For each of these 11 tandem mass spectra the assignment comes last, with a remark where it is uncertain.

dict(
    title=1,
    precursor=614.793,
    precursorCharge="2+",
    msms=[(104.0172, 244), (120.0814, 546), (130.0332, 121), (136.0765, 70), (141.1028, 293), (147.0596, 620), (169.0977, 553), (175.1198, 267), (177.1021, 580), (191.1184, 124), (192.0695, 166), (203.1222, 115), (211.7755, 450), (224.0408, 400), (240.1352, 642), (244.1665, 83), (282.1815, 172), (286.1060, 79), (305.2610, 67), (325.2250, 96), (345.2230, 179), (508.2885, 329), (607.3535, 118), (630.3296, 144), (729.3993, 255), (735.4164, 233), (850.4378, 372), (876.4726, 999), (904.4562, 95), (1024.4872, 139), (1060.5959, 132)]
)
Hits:
  GFC[+71.0371]DQVYAVR | strong, 90%
Species: Bacillus subtilis
Annotated peaks: immonium F at 120.0814 | immonium Y at 136.0765 | y1 at 175.1198 | a2 at 177.1021 | y3 at 345.2230 | y4 at 508.2885 | y5 at 607.3535 | y6 at 735.4164 | y7 at 850.4378 | y8 at 1024.4872

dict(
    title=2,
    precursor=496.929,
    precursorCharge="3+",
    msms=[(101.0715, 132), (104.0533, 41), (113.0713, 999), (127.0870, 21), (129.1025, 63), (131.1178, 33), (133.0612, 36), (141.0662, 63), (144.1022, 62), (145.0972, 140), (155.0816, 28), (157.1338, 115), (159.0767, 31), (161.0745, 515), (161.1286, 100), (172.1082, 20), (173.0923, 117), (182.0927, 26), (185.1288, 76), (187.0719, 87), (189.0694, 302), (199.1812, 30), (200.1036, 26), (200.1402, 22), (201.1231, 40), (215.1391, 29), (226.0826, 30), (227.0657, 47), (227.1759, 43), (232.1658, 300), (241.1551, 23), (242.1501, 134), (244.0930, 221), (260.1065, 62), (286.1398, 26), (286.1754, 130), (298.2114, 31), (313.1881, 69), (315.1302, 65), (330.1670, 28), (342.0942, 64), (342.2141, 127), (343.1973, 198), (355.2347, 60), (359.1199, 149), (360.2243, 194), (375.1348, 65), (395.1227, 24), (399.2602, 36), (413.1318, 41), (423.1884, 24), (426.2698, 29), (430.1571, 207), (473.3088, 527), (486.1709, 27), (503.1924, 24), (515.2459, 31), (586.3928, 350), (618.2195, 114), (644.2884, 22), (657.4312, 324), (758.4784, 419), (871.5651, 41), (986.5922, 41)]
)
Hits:
  GMADQEITAILQAK | strong, 90%
Share of listed intensity explained: 18%
Annotated peaks: immonium Q at 101.0715 | immonium M at 104.0533 | y1-H2O at 129.1025 | a2 at 161.0745 | b2 at 189.0694 | y2-H2O at 200.1402 | y2-NH3 at 201.1231 | b3 at 260.1065 | b4 at 375.1348 | b5-NH3 at 486.1709 | b5 at 503.1924 | y9 at 986.5922

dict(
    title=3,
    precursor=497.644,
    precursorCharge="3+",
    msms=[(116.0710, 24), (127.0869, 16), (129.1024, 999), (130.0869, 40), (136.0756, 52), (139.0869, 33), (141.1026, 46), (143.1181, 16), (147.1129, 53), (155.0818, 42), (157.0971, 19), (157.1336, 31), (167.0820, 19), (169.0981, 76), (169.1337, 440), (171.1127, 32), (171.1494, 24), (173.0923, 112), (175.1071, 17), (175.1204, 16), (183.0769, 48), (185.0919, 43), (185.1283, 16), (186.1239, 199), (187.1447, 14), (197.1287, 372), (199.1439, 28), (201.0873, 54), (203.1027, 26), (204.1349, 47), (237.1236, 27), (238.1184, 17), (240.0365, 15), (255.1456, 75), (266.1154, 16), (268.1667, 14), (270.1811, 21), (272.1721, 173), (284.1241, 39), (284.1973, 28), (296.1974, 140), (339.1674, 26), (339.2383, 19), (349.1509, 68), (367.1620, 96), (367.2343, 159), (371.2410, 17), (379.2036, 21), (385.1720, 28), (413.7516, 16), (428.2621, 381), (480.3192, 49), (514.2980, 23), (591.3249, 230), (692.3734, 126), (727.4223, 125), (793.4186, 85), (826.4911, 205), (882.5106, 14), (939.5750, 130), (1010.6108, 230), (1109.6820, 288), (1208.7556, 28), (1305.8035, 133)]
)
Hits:
  GKPVVAIVGRPNVGK | very strong, 99%
Share of listed intensity explained: 50% | Species: Bacillus subtilis
Annotated peaks: y1-H2O at 129.1024 | y1-NH3 at 130.0869 | y1 at 147.1129 | b2-NH3 at 169.0981 | b2 at 186.1239 | y2 at 204.1349 | b6-NH3^2+ at 268.1667 | internal VVA at 270.1811 | internal VAI at 284.1973 | internal PVV at 296.1974 | internal PVVA at 367.2343 | y8^2+ at 413.7516 | internal PVVAI at 480.3192 | y5 at 514.2980 | y7 at 727.4223 | y8 at 826.4911 | y9 at 939.5750 | y10 at 1010.6108 | y11 at 1109.6820 | y12 at 1208.7556 | y13 at 1305.8035

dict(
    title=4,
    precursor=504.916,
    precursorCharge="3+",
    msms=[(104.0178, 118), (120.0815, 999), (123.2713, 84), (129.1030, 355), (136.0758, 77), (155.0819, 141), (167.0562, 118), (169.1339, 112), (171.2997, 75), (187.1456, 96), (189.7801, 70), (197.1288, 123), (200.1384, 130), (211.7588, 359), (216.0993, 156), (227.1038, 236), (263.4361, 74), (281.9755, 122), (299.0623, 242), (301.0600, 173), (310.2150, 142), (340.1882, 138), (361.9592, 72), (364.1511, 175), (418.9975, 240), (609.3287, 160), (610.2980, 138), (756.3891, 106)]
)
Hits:
  TNIDGGQAFSEFVK | strong, 90%
Share of listed intensity explained: 41% | Species: Bacillus subtilis
Annotated peaks: immonium F at 120.0815 | y1-H2O at 129.1030 | y3^2+ at 197.1288 | b2 at 216.0993 | internal FSE at 364.1511 | y5 at 609.3287 | y6 at 756.3891

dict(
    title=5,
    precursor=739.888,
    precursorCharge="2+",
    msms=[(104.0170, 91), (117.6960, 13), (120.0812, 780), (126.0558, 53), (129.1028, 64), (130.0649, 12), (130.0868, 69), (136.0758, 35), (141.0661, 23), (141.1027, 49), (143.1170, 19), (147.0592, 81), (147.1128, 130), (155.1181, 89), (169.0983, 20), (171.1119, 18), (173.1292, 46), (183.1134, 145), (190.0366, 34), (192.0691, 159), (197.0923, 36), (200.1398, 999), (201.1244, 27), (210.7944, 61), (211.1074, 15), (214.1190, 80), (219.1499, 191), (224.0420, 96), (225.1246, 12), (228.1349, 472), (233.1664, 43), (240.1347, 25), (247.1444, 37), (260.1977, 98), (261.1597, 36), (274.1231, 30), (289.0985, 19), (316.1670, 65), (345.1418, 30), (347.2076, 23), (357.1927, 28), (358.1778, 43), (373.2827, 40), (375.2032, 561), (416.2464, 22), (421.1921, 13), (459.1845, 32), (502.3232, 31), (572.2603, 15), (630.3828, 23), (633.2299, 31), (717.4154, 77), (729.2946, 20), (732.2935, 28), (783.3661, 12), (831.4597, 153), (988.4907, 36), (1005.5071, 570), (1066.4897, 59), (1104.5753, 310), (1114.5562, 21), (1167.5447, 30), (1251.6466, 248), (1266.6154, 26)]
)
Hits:
  NLFVC[+71.0371]NSQEILK | strong, 90%
Species: Bacillus subtilis
Annotated peaks: immonium F at 120.0812 | y1-H2O at 129.1028 | y1-NH3 at 130.0868 | y1 at 147.1128 | a2 at 200.1398 | b2-NH3 at 211.1074 | internal FV-CO at 219.1499 | b2 at 228.1349 | internal LF-CO at 233.1664 | internal FV at 247.1444 | y2 at 260.1977 | internal LF at 261.1597 | internal VC[+71.0371] at 274.1231 | internal C[+71.0371]N at 289.0985 | internal SQE at 345.1418 | a3 at 347.2076 | b3-H2O at 357.1927 | b3-NH3 at 358.1778 | y3 at 373.2827 | b3 at 375.2032 | internal FVC[+71.0371] at 421.1921 | internal NSQE at 459.1845 | y4 at 502.3232 | y5 at 630.3828 | y6 at 717.4154 | y7 at 831.4597 | y8 at 1005.5071 | y9 at 1104.5753 | y10 at 1251.6466

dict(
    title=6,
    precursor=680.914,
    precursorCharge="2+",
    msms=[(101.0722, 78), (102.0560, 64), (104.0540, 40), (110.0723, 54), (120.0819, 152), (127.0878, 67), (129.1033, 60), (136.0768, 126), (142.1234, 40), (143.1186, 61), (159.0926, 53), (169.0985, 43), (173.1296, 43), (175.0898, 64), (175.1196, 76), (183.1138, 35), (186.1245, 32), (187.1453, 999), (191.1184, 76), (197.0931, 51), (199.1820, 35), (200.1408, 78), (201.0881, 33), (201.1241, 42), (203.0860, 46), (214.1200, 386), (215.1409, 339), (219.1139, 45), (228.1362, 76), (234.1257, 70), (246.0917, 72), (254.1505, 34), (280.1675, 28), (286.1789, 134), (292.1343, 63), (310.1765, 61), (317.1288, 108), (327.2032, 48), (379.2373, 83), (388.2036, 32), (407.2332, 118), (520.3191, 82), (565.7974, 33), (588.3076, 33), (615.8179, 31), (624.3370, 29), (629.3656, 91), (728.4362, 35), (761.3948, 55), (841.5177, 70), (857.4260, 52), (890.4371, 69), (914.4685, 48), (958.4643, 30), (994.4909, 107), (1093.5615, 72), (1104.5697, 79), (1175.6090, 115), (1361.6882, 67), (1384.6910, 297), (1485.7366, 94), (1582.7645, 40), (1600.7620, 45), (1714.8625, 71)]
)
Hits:
  [-17.0265]-QPVVILVGPTAVGK | strong, 90%
Share of listed intensity explained: 14% | Species: Bacillus subtilis
Annotated peaks: immonium Q at 101.0722 | y1-H2O at 129.1033 | y2-H2O at 186.1245 | a3 at 280.1675 | y3-NH3 at 286.1789 | a4 at 379.2373 | b4 at 407.2332 | b5 at 520.3191 | y7 at 629.3656 | y8 at 728.4362 | y9 at 841.5177

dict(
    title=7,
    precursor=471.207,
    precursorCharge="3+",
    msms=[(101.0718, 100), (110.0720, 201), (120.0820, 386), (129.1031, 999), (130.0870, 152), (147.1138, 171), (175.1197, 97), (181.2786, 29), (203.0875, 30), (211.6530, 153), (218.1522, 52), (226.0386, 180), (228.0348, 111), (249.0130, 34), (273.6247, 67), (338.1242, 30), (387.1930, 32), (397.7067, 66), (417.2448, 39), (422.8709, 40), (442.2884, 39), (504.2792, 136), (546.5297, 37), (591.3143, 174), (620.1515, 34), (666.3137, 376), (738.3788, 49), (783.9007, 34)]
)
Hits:
  M[+15.9949]M[+15.9949]NHQFSSLER | very strong, 99%
Share of listed intensity explained: 31% | Species: Bacillus subtilis
Annotated peaks: immonium Q at 101.0718 | immonium H at 110.0720 | immonium F at 120.0820 | y1 at 175.1197 | y3 at 417.2448 | y4 at 504.2792 | y5 at 591.3143 | y6 at 738.3788

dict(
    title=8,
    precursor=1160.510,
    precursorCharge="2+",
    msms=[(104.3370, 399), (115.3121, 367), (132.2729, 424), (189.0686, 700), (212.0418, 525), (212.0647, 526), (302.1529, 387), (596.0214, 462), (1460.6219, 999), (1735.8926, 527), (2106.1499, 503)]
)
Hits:
  GMIQSLDDPYSTYMDQEQAK | weak, 60%
Annotated peaks: b2 at 189.0686 | b3 at 302.1529 | y12 at 1460.6219

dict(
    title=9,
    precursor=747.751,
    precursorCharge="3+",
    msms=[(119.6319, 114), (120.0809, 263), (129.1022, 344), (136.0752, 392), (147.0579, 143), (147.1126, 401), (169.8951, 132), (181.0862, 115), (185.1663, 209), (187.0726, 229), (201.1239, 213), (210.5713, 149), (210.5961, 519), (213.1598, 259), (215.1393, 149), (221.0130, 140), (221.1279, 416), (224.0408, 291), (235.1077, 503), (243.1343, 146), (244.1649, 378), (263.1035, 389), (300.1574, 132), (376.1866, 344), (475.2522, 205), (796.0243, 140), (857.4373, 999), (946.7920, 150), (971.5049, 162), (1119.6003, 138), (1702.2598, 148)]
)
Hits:
  DFIVLLLTENIIPENQEIK | strong, 90%
Share of listed intensity explained: 41% | Species: Bacillus subtilis
Annotated peaks: immonium F at 120.0809 | y1-H2O at 129.1022 | y1 at 147.1126 | a2 at 235.1077 | b2 at 263.1035 | b3 at 376.1866 | b4 at 475.2522 | y7 at 857.4373

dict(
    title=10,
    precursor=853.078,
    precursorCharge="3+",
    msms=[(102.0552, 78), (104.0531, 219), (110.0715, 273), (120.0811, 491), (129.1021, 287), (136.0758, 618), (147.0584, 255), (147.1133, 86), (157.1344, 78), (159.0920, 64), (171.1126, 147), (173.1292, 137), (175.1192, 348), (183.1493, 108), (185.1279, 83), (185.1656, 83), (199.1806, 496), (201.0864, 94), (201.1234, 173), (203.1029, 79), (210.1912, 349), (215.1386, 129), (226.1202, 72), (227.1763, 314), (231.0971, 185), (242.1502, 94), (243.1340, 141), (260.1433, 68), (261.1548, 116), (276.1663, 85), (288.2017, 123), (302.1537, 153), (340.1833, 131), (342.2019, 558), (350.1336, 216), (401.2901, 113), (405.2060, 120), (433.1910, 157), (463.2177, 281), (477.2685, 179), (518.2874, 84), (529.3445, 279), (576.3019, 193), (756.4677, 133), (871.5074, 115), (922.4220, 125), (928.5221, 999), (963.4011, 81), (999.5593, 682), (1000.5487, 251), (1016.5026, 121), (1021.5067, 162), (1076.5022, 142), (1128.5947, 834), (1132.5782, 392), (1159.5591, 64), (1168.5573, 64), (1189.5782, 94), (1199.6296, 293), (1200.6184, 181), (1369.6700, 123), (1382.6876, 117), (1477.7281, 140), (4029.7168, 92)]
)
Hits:
  YNDIREGDILEAFVM[+15.9949]QEIERT | strong, 90%
Share of listed intensity explained: 18% | Species: Bacillus subtilis
Annotated peaks: y1-H2O at 102.0552 | immonium M at 104.0531 | immonium F at 120.0811 | immonium Y at 136.0758 | y3^2+ at 203.1029 | y2 at 276.1663 | y3 at 405.2060 | y4 at 518.2874 | y7 at 922.4220 | b8 at 963.4011 | y8 at 1021.5067 | b9 at 1076.5022 | y9 at 1168.5573 | b10 at 1189.5782

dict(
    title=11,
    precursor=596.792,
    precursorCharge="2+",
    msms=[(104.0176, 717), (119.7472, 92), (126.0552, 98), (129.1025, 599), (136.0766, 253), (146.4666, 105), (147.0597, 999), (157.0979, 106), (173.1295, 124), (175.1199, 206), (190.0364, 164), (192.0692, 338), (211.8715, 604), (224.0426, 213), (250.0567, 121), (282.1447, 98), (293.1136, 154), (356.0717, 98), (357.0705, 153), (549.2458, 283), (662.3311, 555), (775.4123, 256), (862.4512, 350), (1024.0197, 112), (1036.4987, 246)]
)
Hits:
  GVC[+71.0371]SILC[+71.0371]AER | strong, 90%
Species: Bacillus subtilis
Annotated peaks: a2 at 129.1025 | b2 at 157.0979 | y1 at 175.1199 | y4 at 549.2458 | y5 at 662.3311 | y6 at 775.4123 | y7 at 862.4512 | y8 at 1036.4987

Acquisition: The sample was prepared from Bacillus subtilis subsp. subtilis str. 168. Proteolysis: trypsin. Instrument = Q Exactive.